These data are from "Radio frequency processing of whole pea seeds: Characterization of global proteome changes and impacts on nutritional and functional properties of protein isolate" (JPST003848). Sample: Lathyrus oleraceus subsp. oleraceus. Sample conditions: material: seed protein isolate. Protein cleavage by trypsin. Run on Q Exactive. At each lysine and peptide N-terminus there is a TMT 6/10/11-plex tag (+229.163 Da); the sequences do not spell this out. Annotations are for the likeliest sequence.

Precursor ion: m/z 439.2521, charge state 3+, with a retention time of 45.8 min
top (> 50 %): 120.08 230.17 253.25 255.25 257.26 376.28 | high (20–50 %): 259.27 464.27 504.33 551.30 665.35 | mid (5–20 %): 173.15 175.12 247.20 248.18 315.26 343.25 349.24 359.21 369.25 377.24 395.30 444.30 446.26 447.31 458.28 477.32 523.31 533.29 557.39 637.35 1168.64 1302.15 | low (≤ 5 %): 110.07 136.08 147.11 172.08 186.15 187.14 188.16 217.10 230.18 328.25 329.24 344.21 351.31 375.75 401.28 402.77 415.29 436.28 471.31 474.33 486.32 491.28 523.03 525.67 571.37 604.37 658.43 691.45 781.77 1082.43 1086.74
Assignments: 376.28 -> y1 +K, 447.31 -> y2 +A, 504.33 -> y3 +G, 377.24 -> b1 +F, 464.27 -> b2 +S, 551.30 -> b3 +S, 665.35 -> b4 +N, 486.32 -> y3-H2O, 446.26 -> b2-H2O, 533.29 -> b3-H2O, 349.24 -> a1, 436.28 -> a2, 523.31 -> a3, 637.35 -> a4, 120.08 -> Imm-F, 230.17 -> whole tag
First choice: FSSNFGAK (99%)
Modifications: only the fixed ones; Theoretical neutral mass: 1314.7338 Da; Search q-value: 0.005; Source protein: Glutathione reductase, cytosolic (Q43621); Stretches of unproven order: none